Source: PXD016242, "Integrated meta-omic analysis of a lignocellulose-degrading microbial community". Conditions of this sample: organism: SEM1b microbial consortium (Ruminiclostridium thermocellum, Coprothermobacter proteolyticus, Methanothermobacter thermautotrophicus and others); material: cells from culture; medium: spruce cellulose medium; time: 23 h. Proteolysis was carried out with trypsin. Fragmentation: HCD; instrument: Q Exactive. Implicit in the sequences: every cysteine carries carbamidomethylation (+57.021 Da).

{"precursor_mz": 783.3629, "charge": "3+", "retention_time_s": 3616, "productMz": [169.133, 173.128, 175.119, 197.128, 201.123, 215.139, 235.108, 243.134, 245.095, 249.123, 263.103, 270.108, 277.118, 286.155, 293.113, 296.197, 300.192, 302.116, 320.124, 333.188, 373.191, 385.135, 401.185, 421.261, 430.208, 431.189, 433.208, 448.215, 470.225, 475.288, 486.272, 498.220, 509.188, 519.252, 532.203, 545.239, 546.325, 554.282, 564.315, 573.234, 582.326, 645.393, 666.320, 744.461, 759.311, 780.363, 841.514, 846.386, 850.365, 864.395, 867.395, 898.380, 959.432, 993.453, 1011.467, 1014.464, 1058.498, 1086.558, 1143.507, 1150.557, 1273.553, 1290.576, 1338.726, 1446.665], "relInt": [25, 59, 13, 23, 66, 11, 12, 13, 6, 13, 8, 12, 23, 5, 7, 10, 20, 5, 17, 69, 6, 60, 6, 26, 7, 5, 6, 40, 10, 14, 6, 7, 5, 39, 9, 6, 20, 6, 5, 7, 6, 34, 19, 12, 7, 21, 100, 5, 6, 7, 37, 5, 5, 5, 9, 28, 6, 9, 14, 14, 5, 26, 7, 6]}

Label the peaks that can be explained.
- a2, 173.128
- y1, 175.119
- b2, 201.123
- internal FS, 235.108
- internal PM[+15.9949], 245.095
- internal FE-CO, 249.123
- internal N[+0.9840]GP, 270.108
- internal FE, 277.118
- internal VW, 286.155
- b3, 300.192
- internal WN[+0.9840], 302.116
- y3, 333.188
- internal VWN[+0.9840], 401.185
- y4-H2O, 430.208
- y4-NH3, 431.189
- internal GVFE, 433.208
- y4, 448.215
- b4, 486.272
- y5, 519.252
- y6, 666.320
- y7, 780.363
- y8-NH3, 850.365
- y8, 867.395
- b9, 959.432
- y9, 1014.464
- b10, 1058.498
- y10, 1143.507
- y11-NH3, 1273.553
- y11, 1290.576
- y13, 1446.665

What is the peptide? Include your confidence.
TVVWN[+0.9840]GPM[+15.9949]GVFEFSNFAN[+0.9840]GTR
P(correct): 90%
Close rivals: none

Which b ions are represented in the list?
b2, b3, b4, b9 and b10.

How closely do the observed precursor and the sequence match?
The error is +3.8 ppm relative to the theoretical m/z of 783.3599.